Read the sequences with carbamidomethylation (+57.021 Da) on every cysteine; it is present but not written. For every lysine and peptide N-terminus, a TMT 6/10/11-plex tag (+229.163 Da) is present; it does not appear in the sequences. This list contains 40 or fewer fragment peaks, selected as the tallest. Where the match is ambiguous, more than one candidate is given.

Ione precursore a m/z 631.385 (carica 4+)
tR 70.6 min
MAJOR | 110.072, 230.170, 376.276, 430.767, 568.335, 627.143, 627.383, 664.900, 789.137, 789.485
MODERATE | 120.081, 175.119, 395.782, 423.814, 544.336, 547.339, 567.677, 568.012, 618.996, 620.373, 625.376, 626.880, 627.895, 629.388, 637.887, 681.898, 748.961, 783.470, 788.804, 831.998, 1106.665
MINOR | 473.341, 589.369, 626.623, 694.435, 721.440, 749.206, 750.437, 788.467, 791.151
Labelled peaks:
376.276 → y1
395.782 → y3(2+)
637.887 → y7(2+)
694.435 → y8(2+)
831.998 → y10(2+)
430.767 → b4(2+)
568.335 → b6(2+)
681.898 → b8(2+)
629.388 → y7-17(2+)
626.880 → parent-18(4+)
120.081 → F immonium
230.170 → intact tag
Interpretation: KGTDFQLNQLEGKK (probable, 90%)
Modifications: only the fixed ones; Explained intensity: 40%; Cleavages seen: 6 of 13; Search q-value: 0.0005

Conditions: Sampled organism(s): Mus musculus. Conditions of this sample: material: bone marrow myeloid progenitor cells (Lineage- Sca1- Kit+); genotypes mixed: control (Elp3 floxed) and Elp3-deficient (Elp3 floxed vav-iCre), 3 each. The proteins underwent trypsin digestion. MS instrument: Q Exactive.